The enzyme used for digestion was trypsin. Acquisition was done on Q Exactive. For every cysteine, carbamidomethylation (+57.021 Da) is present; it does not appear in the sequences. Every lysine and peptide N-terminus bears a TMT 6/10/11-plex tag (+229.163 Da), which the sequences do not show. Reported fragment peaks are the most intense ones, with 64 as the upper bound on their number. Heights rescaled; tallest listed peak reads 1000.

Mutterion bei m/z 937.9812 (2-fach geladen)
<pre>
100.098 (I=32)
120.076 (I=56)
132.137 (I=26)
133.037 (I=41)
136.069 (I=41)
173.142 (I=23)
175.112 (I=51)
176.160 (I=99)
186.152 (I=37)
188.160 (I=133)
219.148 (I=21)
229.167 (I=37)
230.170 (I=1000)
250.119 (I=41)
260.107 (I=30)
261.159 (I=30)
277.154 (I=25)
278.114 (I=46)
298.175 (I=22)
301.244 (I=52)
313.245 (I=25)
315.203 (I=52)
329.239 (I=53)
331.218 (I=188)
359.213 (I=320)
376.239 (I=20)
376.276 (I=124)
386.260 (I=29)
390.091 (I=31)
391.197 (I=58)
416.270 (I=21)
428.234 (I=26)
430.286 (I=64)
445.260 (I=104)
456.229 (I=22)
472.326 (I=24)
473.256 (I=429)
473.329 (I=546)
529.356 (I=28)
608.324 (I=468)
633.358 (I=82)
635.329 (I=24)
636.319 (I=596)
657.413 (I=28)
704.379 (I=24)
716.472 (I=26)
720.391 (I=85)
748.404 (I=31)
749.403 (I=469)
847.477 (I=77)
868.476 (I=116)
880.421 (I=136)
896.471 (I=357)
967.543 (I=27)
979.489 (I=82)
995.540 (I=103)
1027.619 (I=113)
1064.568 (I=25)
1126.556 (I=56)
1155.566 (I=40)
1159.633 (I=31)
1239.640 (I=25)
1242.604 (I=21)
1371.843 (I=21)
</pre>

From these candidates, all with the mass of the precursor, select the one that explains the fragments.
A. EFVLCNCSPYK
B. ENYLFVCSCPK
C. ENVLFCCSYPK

B, that is, ENYLFVCSCPK. b and y ions matched to peaks: 2 for A, 16 for B and 4 for C.

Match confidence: 99%
Annotated peaks: 376.276 [y1], 473.329 [y2], 633.358 [y3], 720.391 [y4], 880.421 [y5], 979.489 [y6], 1126.556 [y7], 1239.640 [y8], 359.213 [b1], 473.256 [b2], 636.319 [b3], 749.403 [b4], 896.471 [b5], 995.540 [b6], 1155.566 [b7], 1242.604 [b8], 456.229 [b2-NH3], 331.218 [a1], 445.260 [a2], 608.324 [a3], 868.476 [a5], 967.543 [a6], 250.119 [int. NY-CO], 260.107 [int. VC], 261.159 [int. LF], 277.154 [int. YL], 278.114 [int. NY], 391.197 [int. NYL], 230.170 [intact tag]